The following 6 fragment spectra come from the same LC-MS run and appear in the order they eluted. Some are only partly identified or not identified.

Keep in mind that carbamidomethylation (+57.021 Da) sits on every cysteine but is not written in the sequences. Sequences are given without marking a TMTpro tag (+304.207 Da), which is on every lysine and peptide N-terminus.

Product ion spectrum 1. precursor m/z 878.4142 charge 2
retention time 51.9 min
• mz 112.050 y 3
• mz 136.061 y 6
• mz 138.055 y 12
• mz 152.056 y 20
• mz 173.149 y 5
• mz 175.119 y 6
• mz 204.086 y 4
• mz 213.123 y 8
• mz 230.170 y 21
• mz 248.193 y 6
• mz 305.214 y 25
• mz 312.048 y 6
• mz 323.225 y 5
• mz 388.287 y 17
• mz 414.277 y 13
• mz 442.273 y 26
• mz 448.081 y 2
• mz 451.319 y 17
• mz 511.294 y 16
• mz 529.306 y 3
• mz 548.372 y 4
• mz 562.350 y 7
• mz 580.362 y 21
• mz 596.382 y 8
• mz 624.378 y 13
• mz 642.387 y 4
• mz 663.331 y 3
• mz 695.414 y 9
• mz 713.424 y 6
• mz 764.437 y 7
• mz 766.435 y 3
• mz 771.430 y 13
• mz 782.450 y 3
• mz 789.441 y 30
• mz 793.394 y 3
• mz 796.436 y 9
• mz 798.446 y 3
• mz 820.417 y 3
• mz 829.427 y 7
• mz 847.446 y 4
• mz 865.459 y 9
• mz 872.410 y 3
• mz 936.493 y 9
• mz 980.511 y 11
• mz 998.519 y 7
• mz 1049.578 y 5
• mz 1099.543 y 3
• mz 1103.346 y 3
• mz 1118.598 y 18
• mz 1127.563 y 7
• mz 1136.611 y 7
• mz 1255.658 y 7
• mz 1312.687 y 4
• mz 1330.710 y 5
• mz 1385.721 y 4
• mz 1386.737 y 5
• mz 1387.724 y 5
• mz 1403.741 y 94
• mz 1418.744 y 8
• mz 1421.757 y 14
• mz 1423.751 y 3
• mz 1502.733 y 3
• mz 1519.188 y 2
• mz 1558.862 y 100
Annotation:
451.319 y(1)
580.362 y(2)
796.436 y(4)
442.273 b(1)
793.394 b(4)
562.350 y(2)-H2O
865.459 y(5)-H3PO4
936.493 y(6)-H3PO4
1049.578 y(7)-H3PO4
511.294 b(2)-H3PO4
624.378 b(3)-H3PO4
695.414 b(4)-H3PO4
414.277 a(1)
829.427 precursor-H3PO4²⁺
305.214 tag ion
Hits:
1) HS(+79.97)LAS(+79.97)TDEK (85%)
2) HS(+79.97)LAST(+79.97)DEK (15%)
The site of the modification is ambiguous.
Mods: phosphorylation on S2 and phosphorylation on S5
Elemental formula: C56[13C]14H118N14[15N]4O29P2
Species: Mus musculus
Measured neutral mass: 1754.814 Da

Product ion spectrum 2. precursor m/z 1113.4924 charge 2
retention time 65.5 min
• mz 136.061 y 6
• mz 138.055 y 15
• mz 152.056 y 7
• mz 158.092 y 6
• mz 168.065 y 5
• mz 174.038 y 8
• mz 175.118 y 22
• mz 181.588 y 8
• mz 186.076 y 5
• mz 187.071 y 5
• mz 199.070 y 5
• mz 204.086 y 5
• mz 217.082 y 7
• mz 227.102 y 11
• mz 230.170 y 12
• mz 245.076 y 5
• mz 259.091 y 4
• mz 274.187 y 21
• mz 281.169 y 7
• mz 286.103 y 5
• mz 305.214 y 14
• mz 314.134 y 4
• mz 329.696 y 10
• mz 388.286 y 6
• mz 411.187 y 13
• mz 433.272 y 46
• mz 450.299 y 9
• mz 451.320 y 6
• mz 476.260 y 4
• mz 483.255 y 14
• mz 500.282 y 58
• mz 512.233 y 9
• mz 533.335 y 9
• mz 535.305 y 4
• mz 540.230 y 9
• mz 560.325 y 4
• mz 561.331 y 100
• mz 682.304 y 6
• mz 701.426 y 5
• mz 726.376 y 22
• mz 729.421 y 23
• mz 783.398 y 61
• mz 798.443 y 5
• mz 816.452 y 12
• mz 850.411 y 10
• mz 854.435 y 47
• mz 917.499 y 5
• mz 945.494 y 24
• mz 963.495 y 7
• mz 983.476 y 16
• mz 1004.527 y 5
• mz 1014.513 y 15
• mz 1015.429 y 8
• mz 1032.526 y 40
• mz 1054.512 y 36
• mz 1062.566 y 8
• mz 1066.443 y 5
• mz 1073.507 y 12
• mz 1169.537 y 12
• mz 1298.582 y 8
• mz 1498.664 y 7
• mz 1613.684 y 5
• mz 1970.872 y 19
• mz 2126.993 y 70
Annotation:
175.118 y(1)
535.305 b(2)
850.411 b(5)
963.495 b(6)
1062.566 b(7)
158.092 y(1)-NH3
1066.443 y(9)-H3PO4
305.214 tag ion
Hits:
1) TEEGEIVYS(+79.97)AEESENR (45%)
2) TEEGEIVYSAEES(+79.97)ENR (40%)
The site of the modification is ambiguous.
Species: Mus musculus
Measured neutral mass: 2224.970 Da

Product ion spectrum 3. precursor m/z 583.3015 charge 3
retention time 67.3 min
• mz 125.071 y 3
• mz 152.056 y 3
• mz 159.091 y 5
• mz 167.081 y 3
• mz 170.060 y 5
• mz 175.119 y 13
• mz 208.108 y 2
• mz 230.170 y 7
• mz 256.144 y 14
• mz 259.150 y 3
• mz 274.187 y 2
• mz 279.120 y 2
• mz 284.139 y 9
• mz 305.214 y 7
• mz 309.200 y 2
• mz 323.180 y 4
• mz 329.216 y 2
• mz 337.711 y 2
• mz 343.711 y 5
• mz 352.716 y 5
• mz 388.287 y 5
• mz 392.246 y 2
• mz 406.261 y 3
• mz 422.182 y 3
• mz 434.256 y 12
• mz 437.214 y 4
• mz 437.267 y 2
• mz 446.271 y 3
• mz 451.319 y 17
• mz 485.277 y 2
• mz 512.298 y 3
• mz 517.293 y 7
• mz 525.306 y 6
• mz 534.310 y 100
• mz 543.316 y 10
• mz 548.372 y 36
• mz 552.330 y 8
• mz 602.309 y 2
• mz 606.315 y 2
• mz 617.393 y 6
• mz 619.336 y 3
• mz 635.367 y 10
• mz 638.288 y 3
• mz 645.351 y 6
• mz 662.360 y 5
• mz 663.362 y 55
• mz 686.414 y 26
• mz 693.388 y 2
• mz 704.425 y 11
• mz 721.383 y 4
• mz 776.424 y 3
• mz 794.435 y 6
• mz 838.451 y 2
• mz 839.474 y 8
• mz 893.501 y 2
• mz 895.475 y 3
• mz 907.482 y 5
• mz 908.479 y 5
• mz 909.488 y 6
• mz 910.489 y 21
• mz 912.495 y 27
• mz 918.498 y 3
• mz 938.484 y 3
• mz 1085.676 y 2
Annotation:
451.319 y(1)
548.372 y(2)
434.256 b(1)
663.362 b(3)
617.393 y(3)-H3PO4
309.200 y(3)-H3PO4²⁺
704.425 y(4)-H3PO4
352.716 y(4)-H3PO4²⁺
517.293 b(2)-H2O
645.351 b(3)-H2O
406.261 a(1)
635.367 a(3)
159.091 Imm-W
305.214 tag ion
Hits:
1) ETQPWSS(+79.97)PK (98%)
Mods: phosphorylation on S7
Elemental formula: C63[13C]14H121N14[15N]4O25P
Species: Mus musculus
Measured neutral mass: 1746.883 Da

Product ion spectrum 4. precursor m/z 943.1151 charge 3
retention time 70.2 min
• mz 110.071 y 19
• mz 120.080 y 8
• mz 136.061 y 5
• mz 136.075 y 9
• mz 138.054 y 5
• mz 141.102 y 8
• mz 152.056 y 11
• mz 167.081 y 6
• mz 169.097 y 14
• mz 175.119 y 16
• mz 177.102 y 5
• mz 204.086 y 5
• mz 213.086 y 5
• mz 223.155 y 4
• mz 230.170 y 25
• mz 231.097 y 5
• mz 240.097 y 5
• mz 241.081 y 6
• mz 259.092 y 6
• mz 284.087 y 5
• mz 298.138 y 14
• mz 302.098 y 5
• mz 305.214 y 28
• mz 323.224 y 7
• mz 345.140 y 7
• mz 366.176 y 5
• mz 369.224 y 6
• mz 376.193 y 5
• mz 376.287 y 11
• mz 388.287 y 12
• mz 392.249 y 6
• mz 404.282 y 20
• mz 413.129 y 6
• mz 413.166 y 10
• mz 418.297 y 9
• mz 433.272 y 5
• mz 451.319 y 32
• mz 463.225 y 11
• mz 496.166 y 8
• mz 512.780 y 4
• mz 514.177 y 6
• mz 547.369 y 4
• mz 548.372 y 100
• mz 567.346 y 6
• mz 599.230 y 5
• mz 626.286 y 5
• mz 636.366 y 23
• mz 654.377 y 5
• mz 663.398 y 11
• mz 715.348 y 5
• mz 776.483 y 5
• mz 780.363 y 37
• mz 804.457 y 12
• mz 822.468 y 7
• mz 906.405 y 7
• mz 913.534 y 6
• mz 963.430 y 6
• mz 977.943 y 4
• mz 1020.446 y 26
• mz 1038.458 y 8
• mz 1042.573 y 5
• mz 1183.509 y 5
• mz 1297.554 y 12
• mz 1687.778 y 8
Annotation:
451.319 y(1)
548.372 y(2)
663.398 y(3)
776.483 y(4)
913.534 y(5)
404.282 b(1)
567.346 b(2)
654.377 b(3)
822.468 b(5)
636.366 b(3)-H2O
804.457 b(5)-H2O
626.286 b(8)-H2O²⁺
376.287 a(1)
141.102 int(PA-CO)
169.097 int(PA)
213.086 int(DP)
231.097 int(EE-CO)
241.081 int(EE-H2O)
259.092 int(EE)
366.176 int(HLD)
110.071 Imm-H
136.075 Imm-Y
305.214 tag ion
Hits:
1) VYSPAHT(+79.97)EEEEEEHLDPK (75%)
2) VYS(+79.97)PAHTEEEEEEHLDPK (25%)
The site of the modification is ambiguous.
Species: Mus musculus
Measured neutral mass: 2826.323 Da

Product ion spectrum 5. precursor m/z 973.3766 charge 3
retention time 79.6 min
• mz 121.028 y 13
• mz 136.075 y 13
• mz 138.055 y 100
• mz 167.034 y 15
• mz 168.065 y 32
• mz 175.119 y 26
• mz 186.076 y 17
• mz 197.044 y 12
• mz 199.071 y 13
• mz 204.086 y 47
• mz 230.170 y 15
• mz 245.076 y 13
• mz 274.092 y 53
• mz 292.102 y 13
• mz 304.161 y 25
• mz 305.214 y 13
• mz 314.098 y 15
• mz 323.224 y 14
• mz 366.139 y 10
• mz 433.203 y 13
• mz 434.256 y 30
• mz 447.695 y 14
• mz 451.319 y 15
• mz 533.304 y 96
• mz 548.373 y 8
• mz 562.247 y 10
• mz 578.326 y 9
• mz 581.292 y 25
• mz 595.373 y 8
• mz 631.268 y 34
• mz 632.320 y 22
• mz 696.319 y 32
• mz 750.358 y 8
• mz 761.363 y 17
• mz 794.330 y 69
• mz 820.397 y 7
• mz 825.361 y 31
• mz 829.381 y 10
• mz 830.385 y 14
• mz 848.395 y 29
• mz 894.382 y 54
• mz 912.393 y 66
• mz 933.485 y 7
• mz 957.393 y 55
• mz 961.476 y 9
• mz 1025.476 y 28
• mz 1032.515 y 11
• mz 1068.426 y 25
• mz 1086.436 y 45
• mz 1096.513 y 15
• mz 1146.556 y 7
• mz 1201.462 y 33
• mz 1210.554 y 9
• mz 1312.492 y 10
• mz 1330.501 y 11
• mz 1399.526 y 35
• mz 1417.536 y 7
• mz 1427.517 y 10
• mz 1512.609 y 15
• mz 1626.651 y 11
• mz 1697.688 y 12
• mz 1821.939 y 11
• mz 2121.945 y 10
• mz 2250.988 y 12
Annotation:
175.119 y(1)
304.161 y(2)
433.203 y(3)
562.247 y(4)
434.256 b(1)
581.292 b(2)
696.319 b(3)
825.361 b(4)
912.393 b(5)
1025.476 b(6)
1096.513 b(7)
1210.554 b(8)
631.268 y(5)-H3PO4
794.330 y(6)-H3PO4
957.393 y(7)-H3PO4
1086.436 y(8)-H3PO4
1201.462 y(9)-H3PO4
1330.501 y(10)-H3PO4
632.320 b(3)-CH4SO
761.363 b(4)-CH4SO
848.395 b(5)-CH4SO
894.382 b(5)-H2O
961.476 b(6)-CH4SO
1032.515 b(7)-CH4SO
1146.556 b(8)-CH4SO
245.076 int(DE)
136.075 Imm-Y
305.214 tag ion
Hits:
1) EM(+15.99)DESLANLS(+79.97)EDEYYS(+79.97)EEER (99%)
Mods: oxidation on M2, phosphorylation on S10 and phosphorylation on S16
Elemental formula: C108[13C]7H175N25[15N]2O55P2S
Species: Mus musculus
Measured neutral mass: 2917.108 Da

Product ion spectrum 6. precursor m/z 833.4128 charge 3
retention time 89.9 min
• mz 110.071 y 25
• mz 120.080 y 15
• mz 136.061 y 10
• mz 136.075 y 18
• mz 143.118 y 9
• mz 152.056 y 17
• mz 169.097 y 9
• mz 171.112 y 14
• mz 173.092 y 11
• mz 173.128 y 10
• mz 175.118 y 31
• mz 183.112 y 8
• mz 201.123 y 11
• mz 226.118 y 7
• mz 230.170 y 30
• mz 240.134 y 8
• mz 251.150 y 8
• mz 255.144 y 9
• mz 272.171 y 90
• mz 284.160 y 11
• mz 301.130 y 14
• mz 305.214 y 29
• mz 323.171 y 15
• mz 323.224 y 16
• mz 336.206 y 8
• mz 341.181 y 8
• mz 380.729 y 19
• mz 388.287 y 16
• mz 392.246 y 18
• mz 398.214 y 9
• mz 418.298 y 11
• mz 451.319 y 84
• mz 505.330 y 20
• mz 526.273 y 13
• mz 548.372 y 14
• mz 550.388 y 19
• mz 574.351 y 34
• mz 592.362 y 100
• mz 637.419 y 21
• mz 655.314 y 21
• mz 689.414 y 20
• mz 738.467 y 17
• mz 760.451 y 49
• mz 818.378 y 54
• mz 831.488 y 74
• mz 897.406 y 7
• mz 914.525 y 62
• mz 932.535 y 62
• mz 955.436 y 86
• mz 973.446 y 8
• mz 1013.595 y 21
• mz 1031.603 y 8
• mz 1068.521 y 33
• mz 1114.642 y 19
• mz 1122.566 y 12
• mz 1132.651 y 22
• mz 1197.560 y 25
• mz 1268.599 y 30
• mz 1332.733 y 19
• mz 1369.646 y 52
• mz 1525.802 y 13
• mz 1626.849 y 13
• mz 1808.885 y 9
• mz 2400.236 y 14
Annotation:
175.118 y(1)
272.171 y(2)
392.246 b(1)
505.330 b(2)
592.362 b(3)
689.414 b(4)
760.451 b(5)
831.488 b(6)
932.535 b(7)
1031.603 b(8)
1132.651 b(9)
1332.733 b(11)
255.144 y(2)-NH3
398.214 y(4)-H3PO4
526.273 y(5)-H3PO4
655.314 y(6)-H3PO4
818.378 y(7)-H3PO4
955.436 y(8)-H3PO4
1068.521 y(9)-H3PO4
1197.560 y(10)-H3PO4
1268.599 y(11)-H3PO4
1369.646 y(12)-H3PO4
1808.885 y(17)-H3PO4
574.351 b(3)-H2O
914.525 b(7)-H2O
1013.595 b(8)-H2O
1114.642 b(9)-H2O
169.097 int(PA)
173.092 int(AT)
173.128 int(LS-CO)
183.112 int(LS-H2O)
201.123 int(LS)
240.134 int(PAA)
251.150 int(LH)
301.130 int(HY)
341.181 int(PAAT)
110.071 Imm-H
136.075 Imm-Y
305.214 tag ion
Hits:
1) SLSPAATVTAELHYEQGS(+79.97)PR (99%)
Mods: phosphorylation on S18
Elemental formula: C99[13C]7H170N27[15N]2O38P
Species: Mus musculus
Measured neutral mass: 2497.217 Da

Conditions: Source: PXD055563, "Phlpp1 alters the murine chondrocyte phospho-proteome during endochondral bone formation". The biological source of the sample is Mus musculus. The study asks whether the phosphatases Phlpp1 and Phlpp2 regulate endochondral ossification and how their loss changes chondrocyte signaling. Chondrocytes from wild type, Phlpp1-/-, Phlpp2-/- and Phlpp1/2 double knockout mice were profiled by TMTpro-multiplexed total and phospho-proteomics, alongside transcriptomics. Conditions of this sample: material: chondrocytes; extract: phosphopeptide enriched (Fe-NTA); fraction: 08. The peptides come from proteins digested with trypsin. Source instrument: Orbitrap Fusion Lumos.